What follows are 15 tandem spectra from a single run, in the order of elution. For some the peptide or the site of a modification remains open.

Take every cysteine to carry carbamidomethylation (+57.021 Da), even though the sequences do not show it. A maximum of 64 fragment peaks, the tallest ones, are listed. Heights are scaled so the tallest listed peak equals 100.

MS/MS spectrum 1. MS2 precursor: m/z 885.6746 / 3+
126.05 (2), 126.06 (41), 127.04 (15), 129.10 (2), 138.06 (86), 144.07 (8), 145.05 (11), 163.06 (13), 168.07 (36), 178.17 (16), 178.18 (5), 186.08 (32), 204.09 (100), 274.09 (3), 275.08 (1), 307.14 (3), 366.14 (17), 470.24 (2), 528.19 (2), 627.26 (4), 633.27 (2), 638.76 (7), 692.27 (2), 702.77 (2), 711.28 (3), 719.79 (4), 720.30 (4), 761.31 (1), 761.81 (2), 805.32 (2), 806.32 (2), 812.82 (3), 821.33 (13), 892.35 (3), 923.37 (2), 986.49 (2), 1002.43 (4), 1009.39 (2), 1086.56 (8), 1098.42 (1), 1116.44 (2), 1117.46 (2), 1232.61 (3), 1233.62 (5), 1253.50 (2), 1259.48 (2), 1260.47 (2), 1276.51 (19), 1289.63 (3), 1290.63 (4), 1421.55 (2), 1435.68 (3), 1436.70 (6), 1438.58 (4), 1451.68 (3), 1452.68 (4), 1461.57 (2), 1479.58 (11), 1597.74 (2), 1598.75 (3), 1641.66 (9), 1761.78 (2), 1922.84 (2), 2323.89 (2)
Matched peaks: 307.14 (y2+ +CK) | 633.27 (y4+ +YY) | 805.32 (y6+ +GD) | 892.35 (y7+ +S) | 1116.44 (y9+ +SH) | 1253.50 (y10+ +H) | 627.26 (y10++) | 806.32 (b8+) | 129.10 (y1-H2O+) | 1098.42 (y9-H2O+) | 138.06 (HexNAc fragment) | 144.07 (HexNAc fragment) | 168.07 (HexNAc-2H2O) | 186.08 (HexNAc-H2O) | 204.09 (HexNAc) | 366.14 (HexHexNAc) | 528.19 (Hex2HexNAc) | 719.79 (Y0++) | 821.33 (Y1++) | 1438.58 (Y0+) | 1641.66 (Y1+) | 720.30 (Y0++ isotope)
Assignment: AN[Glycan:HexNAc2Hex5]HSHSGDYYCK
How sure: 0.90
Modified residues: an N-glycan of composition HexNAc2Hex5 on N2 | Matched intensity: 60% | Observed mass: 2654.002 Da

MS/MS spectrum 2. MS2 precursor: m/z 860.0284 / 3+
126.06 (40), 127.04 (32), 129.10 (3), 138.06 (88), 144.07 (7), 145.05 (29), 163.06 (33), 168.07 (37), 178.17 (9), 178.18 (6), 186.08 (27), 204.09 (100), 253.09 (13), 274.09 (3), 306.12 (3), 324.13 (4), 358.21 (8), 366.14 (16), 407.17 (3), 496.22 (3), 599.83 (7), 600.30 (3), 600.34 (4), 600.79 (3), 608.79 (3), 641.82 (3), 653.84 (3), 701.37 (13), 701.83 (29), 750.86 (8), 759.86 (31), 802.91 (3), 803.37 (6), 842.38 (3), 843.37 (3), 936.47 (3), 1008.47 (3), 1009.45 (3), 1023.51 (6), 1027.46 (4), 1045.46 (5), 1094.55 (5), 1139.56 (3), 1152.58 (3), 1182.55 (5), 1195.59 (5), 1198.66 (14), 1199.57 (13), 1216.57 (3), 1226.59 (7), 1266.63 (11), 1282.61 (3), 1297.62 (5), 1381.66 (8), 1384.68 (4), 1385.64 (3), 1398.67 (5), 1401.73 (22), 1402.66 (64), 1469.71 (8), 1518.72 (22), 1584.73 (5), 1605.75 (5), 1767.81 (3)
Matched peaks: none made
Assignment: not identified
Observed mass: 2577.063 Da

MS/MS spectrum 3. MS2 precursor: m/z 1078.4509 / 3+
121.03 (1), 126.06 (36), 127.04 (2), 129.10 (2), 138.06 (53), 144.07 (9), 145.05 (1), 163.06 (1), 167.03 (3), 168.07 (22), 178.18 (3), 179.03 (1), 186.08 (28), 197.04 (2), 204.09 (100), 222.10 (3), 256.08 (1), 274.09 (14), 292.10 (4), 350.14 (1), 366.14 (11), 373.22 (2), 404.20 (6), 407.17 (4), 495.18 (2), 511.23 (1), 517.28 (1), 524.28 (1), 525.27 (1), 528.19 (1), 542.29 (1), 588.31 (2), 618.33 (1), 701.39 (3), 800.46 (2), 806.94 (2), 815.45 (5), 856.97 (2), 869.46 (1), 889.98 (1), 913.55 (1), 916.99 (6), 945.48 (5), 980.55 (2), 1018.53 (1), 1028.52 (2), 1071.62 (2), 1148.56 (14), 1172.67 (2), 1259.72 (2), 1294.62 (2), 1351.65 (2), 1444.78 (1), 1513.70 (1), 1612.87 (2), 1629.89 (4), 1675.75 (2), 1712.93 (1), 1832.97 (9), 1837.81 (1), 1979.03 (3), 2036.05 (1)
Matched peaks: 404.20 (y3+ +PCK) | 517.28 (y4+ +L) | 618.33 (y5+ +T) | 542.29 (b6+) | 129.10 (y1-H2O+) | 524.28 (b6-H2O+) | 525.27 (b6-NH3+) | 138.06 (HexNAc fragment) | 144.07 (HexNAc fragment) | 168.07 (HexNAc-2H2O) | 186.08 (HexNAc-H2O) | 204.09 (HexNAc) | 274.09 (NeuAc-H2O) | 292.10 (NeuAc) | 366.14 (HexHexNAc) | 528.19 (Hex2HexNAc) | 945.48 (Y0+) | 1148.56 (Y1+) | 1294.62 (Y1+Fuc+) | 1351.65 (Y2+) | 1513.70 (Y3+) | 1675.75 (Y4+) | 1837.81 (Y5+)
Assignment: GGNVTLPCK, glycosylated (about 2288 Da of glycan, composition uncertain)
How sure: 0.90
Observed mass: 3232.331 Da

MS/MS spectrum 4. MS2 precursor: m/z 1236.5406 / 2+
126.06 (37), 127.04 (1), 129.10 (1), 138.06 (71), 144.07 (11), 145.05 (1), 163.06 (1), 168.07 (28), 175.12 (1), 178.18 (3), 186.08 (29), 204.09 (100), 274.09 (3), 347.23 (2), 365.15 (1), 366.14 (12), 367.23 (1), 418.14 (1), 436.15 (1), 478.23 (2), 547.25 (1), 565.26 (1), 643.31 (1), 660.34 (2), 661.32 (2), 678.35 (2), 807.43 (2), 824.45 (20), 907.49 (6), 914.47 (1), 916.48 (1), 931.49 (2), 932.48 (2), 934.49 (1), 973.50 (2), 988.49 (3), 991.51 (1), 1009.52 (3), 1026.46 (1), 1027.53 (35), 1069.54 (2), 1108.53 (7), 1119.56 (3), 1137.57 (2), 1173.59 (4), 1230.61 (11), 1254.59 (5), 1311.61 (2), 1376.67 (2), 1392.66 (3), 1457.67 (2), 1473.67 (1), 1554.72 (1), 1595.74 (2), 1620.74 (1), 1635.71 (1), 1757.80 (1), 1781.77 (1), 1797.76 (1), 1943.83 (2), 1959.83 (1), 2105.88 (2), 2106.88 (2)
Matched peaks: 347.23 (y3+ +SLK) | 365.15 (b3+ +YSN) | 478.23 (b4+ +L) | 565.26 (b5+ +S) | 678.35 (b6+ +L) | 129.10 (y1-H2O+) | 547.25 (b5-H2O+) | 660.34 (b6-H2O+) | 661.32 (b6-NH3+) | 138.06 (HexNAc fragment) | 144.07 (HexNAc fragment) | 168.07 (HexNAc-2H2O) | 186.08 (HexNAc-H2O) | 204.09 (HexNAc) | 366.14 (HexHexNAc) | 824.45 (Y0+) | 1027.53 (Y1+) | 1173.59 (Y1+Fuc+) | 1230.61 (Y2+) | 1376.67 (Y2+Fuc+) | 1392.66 (Y3+) | 1554.72 (Y4+)
Assignment: YSN[Glycan:HexNAc5Hex3Fuc1]LSLK
How sure: 0.90
Modified residues: an N-glycan of composition HexNAc5Hex3Fuc1 on N3 | Matched intensity: 74% | Observed mass: 2471.067 Da

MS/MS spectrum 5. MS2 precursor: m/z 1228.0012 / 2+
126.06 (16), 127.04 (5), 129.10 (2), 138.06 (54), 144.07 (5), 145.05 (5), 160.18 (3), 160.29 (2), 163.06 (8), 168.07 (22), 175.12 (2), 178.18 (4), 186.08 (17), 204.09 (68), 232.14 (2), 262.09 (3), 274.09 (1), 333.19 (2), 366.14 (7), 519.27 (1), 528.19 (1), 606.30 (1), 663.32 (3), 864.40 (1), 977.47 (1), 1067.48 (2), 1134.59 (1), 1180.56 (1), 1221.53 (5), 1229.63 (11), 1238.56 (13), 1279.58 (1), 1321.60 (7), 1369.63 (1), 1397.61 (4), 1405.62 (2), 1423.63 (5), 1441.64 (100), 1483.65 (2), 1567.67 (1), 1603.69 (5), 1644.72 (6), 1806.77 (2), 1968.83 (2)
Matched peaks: 175.12 (y1+ +R) | 232.14 (y2+ +G) | 333.19 (y3+ +T) | 519.27 (y4+ +W) | 606.30 (y5+ +S) | 663.32 (y6+ +G) | 864.40 (y8+ +SN) | 977.47 (y9+ +L) | 262.09 (b2+ +TC) | 138.06 (HexNAc fragment) | 144.07 (HexNAc fragment) | 168.07 (HexNAc-2H2O) | 186.08 (HexNAc-H2O) | 204.09 (HexNAc) | 366.14 (HexHexNAc) | 528.19 (Hex2HexNAc) | 1238.56 (Y0+) | 1441.64 (Y1+) | 1644.72 (Y2+) | 1806.77 (Y3+) | 1968.83 (Y4+)
Assignment: TCLSN[Glycan:HexNAc2Hex5]GSWTGR
How sure: 0.90
Modified residues: an N-glycan of composition HexNAc2Hex5 on N5 | Matched intensity: 76% | Observed mass: 2453.988 Da

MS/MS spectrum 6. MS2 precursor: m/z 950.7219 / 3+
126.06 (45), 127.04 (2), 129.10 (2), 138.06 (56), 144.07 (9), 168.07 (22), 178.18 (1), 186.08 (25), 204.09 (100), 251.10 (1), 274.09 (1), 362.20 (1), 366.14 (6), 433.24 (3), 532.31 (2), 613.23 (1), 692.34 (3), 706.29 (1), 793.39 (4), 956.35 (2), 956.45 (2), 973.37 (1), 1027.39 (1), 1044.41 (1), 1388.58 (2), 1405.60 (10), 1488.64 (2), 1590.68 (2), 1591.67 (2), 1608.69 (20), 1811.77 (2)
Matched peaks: 362.20 (y3+ +TNK) | 433.24 (y4+ +A) | 532.31 (y5+ +V) | 692.34 (y6+ +C) | 793.39 (y7+ +T) | 956.45 (y8+ +Y) | 613.23 (b5+) | 973.37 (b8+ +TCV) | 1044.41 (b9+ +A) | 129.10 (y1-H2O+) | 956.35 (b8-NH3+) | 1027.39 (b9-NH3+) | 251.10 (a2+) | 138.06 (HexNAc fragment) | 144.07 (HexNAc fragment) | 168.07 (HexNAc-2H2O) | 186.08 (HexNAc-H2O) | 204.09 (HexNAc) | 366.14 (HexHexNAc) | 1405.60 (Y0+) | 1608.69 (Y1+) | 1811.77 (Y2+)
Assignment: DYGNYTCVATNK, glycosylated (about 1445 Da of glycan, composition uncertain)
How sure: 0.90
Observed mass: 2849.144 Da

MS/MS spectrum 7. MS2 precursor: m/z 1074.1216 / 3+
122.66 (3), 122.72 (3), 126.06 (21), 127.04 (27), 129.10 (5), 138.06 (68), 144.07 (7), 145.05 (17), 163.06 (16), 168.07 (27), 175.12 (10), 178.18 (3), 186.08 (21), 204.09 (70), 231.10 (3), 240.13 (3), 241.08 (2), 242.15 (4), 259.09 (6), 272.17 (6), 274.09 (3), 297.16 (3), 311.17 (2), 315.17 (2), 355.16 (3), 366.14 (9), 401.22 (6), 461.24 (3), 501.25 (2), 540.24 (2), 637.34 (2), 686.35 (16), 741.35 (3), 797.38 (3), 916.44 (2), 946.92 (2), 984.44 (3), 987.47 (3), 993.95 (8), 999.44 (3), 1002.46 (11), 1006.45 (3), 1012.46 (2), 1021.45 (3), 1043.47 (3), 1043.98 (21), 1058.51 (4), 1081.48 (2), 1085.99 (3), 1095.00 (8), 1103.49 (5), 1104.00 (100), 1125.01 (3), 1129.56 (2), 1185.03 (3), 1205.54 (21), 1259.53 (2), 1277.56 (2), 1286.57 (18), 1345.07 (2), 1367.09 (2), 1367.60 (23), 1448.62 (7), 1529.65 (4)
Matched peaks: 175.12 (y1+ +R) | 401.22 (y3+ +PE) | 315.17 (b4+) | 501.25 (b5+ +W) | 637.34 (y5-NH3+) | 797.38 (y6-NH3+) | 1012.46 (y8-NH3+) | 1259.53 (y10-NH3+) | 297.16 (b4-H2O+) | 138.06 (HexNAc fragment) | 144.07 (HexNAc fragment) | 168.07 (HexNAc-2H2O) | 186.08 (HexNAc-H2O) | 204.09 (HexNAc) | 366.14 (HexHexNAc) | 1002.46 (Y0++) | 1104.00 (Y1++) | 1205.54 (Y2++) | 1286.57 (Y3++) | 1367.60 (Y4++) | 1448.62 (Y5++)
Assignment: GGSLWLN[Glycan:HexNAc2Hex5]CSTNCPRPER
How sure: 0.90
Modified residues: an N-glycan of composition HexNAc2Hex5 on N7 | Matched intensity: 63% | Observed mass: 3219.343 Da

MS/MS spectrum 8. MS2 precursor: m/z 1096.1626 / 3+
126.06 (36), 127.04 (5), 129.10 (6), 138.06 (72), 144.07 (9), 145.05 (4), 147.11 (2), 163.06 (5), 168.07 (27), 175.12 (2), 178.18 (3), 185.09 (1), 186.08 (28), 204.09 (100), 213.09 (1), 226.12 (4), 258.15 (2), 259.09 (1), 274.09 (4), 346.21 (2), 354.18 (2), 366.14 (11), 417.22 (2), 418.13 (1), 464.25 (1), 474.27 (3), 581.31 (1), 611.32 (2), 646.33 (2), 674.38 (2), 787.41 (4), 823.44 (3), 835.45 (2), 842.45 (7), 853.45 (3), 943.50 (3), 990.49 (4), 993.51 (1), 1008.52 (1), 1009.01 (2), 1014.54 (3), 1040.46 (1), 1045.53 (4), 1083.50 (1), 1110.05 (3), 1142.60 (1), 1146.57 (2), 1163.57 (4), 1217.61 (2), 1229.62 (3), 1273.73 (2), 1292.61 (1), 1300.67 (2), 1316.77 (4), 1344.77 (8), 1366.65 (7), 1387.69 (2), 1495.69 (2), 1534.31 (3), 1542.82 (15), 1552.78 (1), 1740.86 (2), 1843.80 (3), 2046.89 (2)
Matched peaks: none made
Assignment: unknown
Observed mass: 3285.466 Da

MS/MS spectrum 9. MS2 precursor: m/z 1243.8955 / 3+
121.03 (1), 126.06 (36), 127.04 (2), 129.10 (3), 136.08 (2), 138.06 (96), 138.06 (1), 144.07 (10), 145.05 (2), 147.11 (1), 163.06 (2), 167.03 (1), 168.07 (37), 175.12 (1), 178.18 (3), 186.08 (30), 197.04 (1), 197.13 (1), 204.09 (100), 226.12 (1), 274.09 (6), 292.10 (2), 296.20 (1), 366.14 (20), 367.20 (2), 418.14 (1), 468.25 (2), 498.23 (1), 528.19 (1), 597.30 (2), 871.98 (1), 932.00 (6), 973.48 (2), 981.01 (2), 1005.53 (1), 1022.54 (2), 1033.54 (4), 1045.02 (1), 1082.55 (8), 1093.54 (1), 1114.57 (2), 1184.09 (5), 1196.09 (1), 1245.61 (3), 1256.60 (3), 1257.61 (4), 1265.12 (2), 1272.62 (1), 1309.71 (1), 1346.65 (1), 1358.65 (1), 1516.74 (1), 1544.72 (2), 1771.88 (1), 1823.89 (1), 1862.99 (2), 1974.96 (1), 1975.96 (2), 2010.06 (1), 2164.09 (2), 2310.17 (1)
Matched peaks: 147.11 (y1+ +K) | 367.20 (y3+ +GY) | 468.25 (y4+ +T) | 498.23 (b4+) | 597.30 (b5+ +V) | 129.10 (y1-H2O+) | 138.06 (HexNAc fragment) | 144.07 (HexNAc fragment) | 168.07 (HexNAc-2H2O) | 186.08 (HexNAc-H2O) | 204.09 (HexNAc) | 366.14 (HexHexNAc) | 528.19 (Hex2HexNAc) | 981.01 (Y0++) | 1082.55 (Y1++) | 1184.09 (Y2++) | 1265.12 (Y3++) | 2164.09 (Y1+) | 2310.17 (Y1+Fuc+) | 197.13 (internal PV) | 296.20 (internal PVV) | 136.08 (immonium Y)
Assignment: WDPVVPLRNESTVTGYK plus an N-glycan near 1769 Da; its composition is open
How sure: 0.90
Observed mass: 3728.665 Da

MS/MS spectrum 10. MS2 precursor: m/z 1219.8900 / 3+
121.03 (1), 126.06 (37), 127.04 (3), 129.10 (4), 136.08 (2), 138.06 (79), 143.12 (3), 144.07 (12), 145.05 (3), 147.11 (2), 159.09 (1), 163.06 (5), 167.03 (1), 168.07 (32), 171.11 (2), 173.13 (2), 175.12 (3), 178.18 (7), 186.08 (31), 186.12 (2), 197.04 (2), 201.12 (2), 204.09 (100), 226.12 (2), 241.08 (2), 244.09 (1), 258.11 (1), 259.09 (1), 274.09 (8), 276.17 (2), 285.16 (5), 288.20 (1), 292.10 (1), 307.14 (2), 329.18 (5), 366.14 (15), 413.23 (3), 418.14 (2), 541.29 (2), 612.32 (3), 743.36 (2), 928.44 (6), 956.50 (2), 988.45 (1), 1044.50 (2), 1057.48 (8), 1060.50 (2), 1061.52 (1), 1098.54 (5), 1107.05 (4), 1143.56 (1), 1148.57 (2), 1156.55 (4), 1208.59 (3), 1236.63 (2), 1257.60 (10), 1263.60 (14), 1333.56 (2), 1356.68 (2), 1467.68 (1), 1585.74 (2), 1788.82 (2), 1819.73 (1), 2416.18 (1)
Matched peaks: 175.12 (y1+ +R) | 276.17 (y2+ +T) | 413.23 (y3+ +H) | 541.29 (y5+ +GA) | 612.32 (y6+ +A) | 743.36 (y7+ +M) | 928.44 (y9+ +GQ) | 1057.48 (y10+ +E) | 1156.55 (y11+ +V) | 1257.60 (y12+ +T) | 1356.68 (y13+ +V) | 1585.74 (y15+ +DN) | 201.12 (b2+ +SL) | 329.18 (b3+ +Q) | 956.50 (b9+) | 173.13 (a2+) | 138.06 (HexNAc fragment) | 144.07 (HexNAc fragment) | 168.07 (HexNAc-2H2O) | 186.08 (HexNAc-H2O) | 204.09 (HexNAc) | 366.14 (HexHexNAc) | 1107.05 (Y0++) | 1208.59 (Y1++) | 2416.18 (Y1+)
Assignment: SLQLSVDNVTVEGQMAGAHTR plus an N-glycan near 1445 Da; its composition is open
How sure: 0.90
Observed mass: 3656.648 Da

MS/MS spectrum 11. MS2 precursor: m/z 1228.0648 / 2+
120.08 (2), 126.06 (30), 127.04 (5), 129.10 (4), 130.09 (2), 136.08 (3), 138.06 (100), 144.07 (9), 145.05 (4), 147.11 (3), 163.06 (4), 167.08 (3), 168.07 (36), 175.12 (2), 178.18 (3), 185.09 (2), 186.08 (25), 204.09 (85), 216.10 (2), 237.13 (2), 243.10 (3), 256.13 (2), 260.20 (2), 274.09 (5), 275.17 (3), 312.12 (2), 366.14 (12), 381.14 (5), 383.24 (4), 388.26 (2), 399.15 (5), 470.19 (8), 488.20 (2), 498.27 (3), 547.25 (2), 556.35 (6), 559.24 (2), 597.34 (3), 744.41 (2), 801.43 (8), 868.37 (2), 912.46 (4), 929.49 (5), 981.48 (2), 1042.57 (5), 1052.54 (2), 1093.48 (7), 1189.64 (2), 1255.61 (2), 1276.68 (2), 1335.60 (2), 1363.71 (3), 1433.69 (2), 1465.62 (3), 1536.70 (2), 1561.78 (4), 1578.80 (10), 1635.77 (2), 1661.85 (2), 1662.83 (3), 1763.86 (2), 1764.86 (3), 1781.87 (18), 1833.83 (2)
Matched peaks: 147.11 (y1+ +K) | 383.24 (y3+ +HV) | 498.27 (y4+ +D) | 597.34 (y5+ +V) | 744.41 (y6+ +F) | 801.43 (y7+ +G) | 929.49 (y8+ +Q) | 1042.57 (y9+ +I) | 1189.64 (y10+ +F) | 1276.68 (y11+ +S) | 1363.71 (y12+ +S) | 216.10 (b2+ +TN) | 129.10 (y1-H2O+) | 130.09 (y1-NH3+) | 912.46 (y8-NH3+) | 138.06 (HexNAc fragment) | 144.07 (HexNAc fragment) | 168.07 (HexNAc-2H2O) | 186.08 (HexNAc-H2O) | 204.09 (HexNAc) | 366.14 (HexHexNAc) | 1578.80 (Y0+) | 1781.87 (Y1+) | 237.13 (internal HV) | 120.08 (immonium F)
Assignment: TNSSFIQGFVDHVK plus an N-glycan near 876 Da; its composition is open
How sure: 0.90
Observed mass: 2454.115 Da

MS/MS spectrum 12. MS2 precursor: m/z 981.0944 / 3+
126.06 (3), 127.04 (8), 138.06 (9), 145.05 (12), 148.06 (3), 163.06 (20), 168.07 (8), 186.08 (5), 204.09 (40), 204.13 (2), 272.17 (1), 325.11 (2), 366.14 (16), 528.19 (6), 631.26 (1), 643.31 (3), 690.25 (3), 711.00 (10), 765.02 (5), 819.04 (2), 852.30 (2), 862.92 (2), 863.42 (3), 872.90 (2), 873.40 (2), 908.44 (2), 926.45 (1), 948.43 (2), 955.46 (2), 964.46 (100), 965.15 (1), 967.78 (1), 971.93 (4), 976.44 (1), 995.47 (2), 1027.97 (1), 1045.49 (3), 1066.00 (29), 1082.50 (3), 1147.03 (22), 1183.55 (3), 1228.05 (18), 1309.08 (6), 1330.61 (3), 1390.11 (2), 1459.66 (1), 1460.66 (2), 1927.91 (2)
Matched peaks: none made
Assignment: not identified
Observed mass: 2940.261 Da

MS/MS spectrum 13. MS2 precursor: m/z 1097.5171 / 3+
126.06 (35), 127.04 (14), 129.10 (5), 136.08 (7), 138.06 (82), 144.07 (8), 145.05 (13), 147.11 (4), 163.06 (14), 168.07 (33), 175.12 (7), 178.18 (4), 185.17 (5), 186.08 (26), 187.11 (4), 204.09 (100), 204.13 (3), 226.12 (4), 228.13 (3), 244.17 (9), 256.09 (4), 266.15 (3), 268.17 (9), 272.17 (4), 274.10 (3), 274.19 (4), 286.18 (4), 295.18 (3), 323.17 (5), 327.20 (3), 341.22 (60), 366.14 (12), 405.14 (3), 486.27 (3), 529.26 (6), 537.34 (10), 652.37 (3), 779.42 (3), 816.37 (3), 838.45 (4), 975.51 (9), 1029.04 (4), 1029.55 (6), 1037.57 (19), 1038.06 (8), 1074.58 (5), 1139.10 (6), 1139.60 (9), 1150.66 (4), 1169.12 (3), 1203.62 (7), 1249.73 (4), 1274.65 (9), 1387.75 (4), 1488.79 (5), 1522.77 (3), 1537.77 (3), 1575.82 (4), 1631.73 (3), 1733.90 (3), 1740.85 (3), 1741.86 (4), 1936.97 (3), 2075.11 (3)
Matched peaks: none made
Assignment: not identified
Observed mass: 3289.529 Da

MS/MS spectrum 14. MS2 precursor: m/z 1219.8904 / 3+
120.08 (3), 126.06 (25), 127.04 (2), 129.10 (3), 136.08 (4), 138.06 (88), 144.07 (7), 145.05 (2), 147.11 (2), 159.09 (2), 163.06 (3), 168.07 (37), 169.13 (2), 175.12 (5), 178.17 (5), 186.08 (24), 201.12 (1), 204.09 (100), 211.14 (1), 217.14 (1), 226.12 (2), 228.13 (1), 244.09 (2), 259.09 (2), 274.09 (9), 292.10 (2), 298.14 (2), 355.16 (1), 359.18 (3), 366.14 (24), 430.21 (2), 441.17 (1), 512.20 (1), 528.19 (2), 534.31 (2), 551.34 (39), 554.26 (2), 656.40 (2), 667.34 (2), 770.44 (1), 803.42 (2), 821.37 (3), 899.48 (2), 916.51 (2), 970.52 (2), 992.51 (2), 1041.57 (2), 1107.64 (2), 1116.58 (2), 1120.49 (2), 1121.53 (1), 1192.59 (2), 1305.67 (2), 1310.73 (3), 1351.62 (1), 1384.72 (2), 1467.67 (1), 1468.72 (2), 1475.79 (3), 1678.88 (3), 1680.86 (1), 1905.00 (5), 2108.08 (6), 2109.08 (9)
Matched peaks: 147.11 (y1+ +K) | 1475.79 (y12+) | 359.18 (b3+ +LMN) | 430.21 (b4+ +A) | 803.42 (b7+ +PLY) | 1116.58 (b10+ +LAE) | 129.10 (y1-H2O+) | 217.14 (a2+) | 138.06 (HexNAc fragment) | 144.07 (HexNAc fragment) | 168.07 (HexNAc-2H2O) | 186.08 (HexNAc-H2O) | 204.09 (HexNAc) | 366.14 (HexHexNAc) | 512.20 (HexHexNAcFuc) | 528.19 (Hex2HexNAc) | 1905.00 (Y0+) | 2108.08 (Y1+) | 211.14 (internal PL) | 228.13 (internal NI) | 136.08 (immonium Y) | 159.09 (immonium W) | 2109.08 (Y1+ isotope)
Assignment: LMNAPLYLAEWQNITK carrying about 1753 Da of N-glycan of unsettled composition
How sure: 0.90
Observed mass: 3656.649 Da

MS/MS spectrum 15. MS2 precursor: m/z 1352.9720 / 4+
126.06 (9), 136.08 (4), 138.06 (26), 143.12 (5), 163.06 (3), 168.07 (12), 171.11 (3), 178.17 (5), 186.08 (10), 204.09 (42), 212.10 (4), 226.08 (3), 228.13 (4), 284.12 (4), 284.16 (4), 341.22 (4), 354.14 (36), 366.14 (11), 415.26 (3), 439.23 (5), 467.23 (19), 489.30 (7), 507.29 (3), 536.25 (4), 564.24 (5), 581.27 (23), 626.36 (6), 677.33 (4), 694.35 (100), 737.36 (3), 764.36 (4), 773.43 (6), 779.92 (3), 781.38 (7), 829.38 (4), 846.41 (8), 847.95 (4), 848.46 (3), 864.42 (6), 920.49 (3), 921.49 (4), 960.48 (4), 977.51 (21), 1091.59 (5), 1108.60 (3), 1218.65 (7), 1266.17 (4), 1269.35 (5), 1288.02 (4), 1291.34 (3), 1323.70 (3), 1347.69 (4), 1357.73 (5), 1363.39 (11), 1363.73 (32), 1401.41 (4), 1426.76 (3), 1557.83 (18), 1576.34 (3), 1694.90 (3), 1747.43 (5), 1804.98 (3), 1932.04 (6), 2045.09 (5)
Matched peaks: none made
Assignment: no peptide assigned
Observed mass: 5407.859 Da

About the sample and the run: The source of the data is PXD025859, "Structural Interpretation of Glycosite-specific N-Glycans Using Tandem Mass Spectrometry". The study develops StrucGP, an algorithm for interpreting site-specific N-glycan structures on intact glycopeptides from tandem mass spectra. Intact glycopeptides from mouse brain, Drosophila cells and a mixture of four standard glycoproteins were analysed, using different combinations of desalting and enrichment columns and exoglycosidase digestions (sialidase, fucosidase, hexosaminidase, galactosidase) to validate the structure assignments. Proteolysis: trypsin. Acquired on Orbitrap Fusion Lumos with HCD.